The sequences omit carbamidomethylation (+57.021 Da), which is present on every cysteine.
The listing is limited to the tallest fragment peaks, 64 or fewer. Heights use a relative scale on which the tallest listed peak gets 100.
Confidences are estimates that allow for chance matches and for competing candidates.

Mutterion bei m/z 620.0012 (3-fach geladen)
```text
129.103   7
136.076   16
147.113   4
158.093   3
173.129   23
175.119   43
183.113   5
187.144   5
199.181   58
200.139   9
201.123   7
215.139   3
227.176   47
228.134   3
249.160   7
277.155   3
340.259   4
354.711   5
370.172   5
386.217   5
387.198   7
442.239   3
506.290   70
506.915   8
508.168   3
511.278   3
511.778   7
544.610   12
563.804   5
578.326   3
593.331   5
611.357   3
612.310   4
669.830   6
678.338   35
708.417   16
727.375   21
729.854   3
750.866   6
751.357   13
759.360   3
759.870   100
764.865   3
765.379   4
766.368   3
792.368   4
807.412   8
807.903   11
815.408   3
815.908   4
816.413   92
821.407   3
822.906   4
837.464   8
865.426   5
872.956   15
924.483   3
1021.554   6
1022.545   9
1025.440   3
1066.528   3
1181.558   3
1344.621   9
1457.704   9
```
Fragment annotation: 136.08: imm Y, 158.09: y1-NH3, 175.12: y1, 199.18: a2, 227.18: b2, 249.16: internal IY-CO, 277.16: internal IY, 340.26: b3, 370.17: y3-NH3, 387.20: y3, 442.24: y8++, 506.29: y9++, 506.92: y13+++, 508.17: internal YDND, 544.61: y14+++, 563.80: y10++, 612.31: y6-H2O, 669.83: y12-NH3++, 678.34: y12++, 727.38: y7, 750.87: y13-H2O++, 751.36: y13-NH3++, 759.87: y13++, 807.41: y14-H2O++, 807.90: y14-NH3++, 816.41: y14++, 872.96: y15++
Proposed sequence: LLIYDNDKRPSGVPDR
Match confidence: 0.99
Next best: none found
Molecular formula: C81H132N24O26 | Calculated mass: 1856.9745 Da | Precursor error: +3.9 ppm | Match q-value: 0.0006 | Order taken from the database: D5-N6, P10-V13, P14-D15

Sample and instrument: Organism(s): Ursus arctos arctos. Recorded for this sample: material: blood plasma (EDTA); extract: 50K MWCO filter permeate. Proteins were subjected to digestion with trypsin. Instrument used: Q Exactive HF. Fragmentation used: HCD.